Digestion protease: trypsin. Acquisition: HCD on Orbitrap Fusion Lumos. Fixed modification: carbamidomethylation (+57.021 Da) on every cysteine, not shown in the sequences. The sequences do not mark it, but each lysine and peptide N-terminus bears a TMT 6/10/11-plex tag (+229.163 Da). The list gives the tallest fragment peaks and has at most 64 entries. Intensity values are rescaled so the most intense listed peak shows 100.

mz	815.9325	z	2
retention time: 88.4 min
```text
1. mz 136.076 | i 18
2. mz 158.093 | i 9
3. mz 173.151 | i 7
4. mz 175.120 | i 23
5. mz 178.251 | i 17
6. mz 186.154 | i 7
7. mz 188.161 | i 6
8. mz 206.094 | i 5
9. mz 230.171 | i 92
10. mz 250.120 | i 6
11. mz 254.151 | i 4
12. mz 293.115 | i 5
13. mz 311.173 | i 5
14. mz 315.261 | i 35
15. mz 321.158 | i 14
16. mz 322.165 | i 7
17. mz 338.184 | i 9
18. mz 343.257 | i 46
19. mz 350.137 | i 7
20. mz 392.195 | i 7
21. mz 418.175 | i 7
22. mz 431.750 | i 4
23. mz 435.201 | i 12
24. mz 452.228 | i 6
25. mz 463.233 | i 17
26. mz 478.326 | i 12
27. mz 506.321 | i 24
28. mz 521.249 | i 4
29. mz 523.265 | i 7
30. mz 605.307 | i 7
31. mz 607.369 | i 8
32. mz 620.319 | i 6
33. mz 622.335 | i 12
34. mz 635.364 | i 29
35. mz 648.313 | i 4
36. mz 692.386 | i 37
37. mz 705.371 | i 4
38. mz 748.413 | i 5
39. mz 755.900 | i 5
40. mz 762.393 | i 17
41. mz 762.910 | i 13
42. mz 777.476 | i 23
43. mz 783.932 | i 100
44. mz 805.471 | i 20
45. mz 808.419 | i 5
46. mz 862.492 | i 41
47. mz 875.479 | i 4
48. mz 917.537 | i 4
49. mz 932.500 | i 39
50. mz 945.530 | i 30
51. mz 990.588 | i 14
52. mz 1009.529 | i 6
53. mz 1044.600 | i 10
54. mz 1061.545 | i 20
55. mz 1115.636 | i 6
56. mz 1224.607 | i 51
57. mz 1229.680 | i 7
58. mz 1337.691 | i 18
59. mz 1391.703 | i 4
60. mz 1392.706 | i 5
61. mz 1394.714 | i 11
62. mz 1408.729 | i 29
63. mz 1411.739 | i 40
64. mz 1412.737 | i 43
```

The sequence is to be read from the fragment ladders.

The precursor ion at m/z 815.9325 carries charge 2+, so its neutral mass is 1629.850 Da.

y ladder, read from the C-terminal end, beginning with water plus a proton (19.018):
y1 175.120: +156.102 = R
y2 338.184: +163.064 = Y
y3 452.228: +114.044 = N
y4 523.265: +71.037 = A
y5 622.335: +99.070 = V
Interval from the last y ion to the full peptide (MH+): 1008.52 = a gap that this step does not resolve

b fragments, read from the N-terminus, starting with one proton (1.007):
b1 343.257: +342.250 = L/I with the terminal +229.16
b2 506.321: +163.064 = Y
b3 635.364: +129.043 = a gap consistent with E
b4 692.386: +57.022 = G
b5 805.471: +113.085 = L/I
b6 862.492: +57.021 = G
b7 1009.529: +147.037 = M(+15.99)

From these steps alone: LY[129.043]GLGM(ox)VANYR. Mass does not tell L from I, so L stands for either.

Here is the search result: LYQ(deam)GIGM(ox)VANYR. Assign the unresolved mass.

The gap of 129.043 is Q(deam), calculated 129.043.
Total: 1629.839 Da calculated, 1629.850 Da from the precursor.

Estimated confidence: 99%
Annotation: 783.932 prec-CH4SO^2, 230.171 whole tag, 1224.607 y11-CH4SO, 343.257 b1, 862.492 b6, 932.500 y9-CH4SO, 692.386 b4, 315.261 a1, 945.530 b7-CH4SO, 635.364 b3, 506.321 b2, 175.120 y1, 777.476 a5, 805.471 b5, 1061.545 y10-CH4SO, 136.076 imm. Y, 762.393 y7-CH4SO, 321.158 y2-NH3, 478.326 a2, 435.201 y3-NH3, 622.335 y5, 1044.600 b8-CH4SO, 338.184 y2, 158.093 y1-NH3, 607.369 a3, 1229.680 b10-CH4SO, 350.137 int(YQ(deam)G), 523.265 y4, 605.307 y5-NH3, 1115.636 b9-CH4SO, 1009.529 b7, 452.228 y3, 705.371 y6-CH4SO, 875.479 y8-CH4SO